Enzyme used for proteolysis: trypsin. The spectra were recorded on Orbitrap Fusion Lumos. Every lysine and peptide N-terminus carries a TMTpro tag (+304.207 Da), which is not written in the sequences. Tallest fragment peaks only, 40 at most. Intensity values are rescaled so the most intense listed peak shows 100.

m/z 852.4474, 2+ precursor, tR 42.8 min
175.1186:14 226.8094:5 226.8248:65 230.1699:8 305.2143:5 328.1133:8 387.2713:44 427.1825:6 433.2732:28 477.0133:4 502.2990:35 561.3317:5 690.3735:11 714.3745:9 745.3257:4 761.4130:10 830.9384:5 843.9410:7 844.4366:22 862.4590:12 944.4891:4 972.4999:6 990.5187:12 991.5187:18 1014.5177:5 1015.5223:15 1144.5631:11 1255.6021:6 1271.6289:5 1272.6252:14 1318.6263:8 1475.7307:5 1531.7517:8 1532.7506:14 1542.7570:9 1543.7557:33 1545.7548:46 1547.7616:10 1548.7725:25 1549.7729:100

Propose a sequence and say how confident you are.
QQEATQPDDVIR (confidence 99%)

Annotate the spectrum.
y3 at 387.27, y4 at 502.30, b1 at 433.27, y1 at 175.12, b5 at 862.46, b6 at 990.52, b3 at 690.37, b4 at 761.41, y6 at 714.37, int. PDD at 328.11, p-NH3^2+ at 843.94, int. PDDV at 427.18, b6-H2O at 972.50, b2 at 561.33, y9 at 1014.52, intact tag at 305.21, y11 at 1271.63

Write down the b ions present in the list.
b1, b2, b3, b4, b5 and b6.

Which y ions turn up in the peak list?
y1, y3, y4, y6, y9 and y11.

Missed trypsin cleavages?
Missed sites: 0.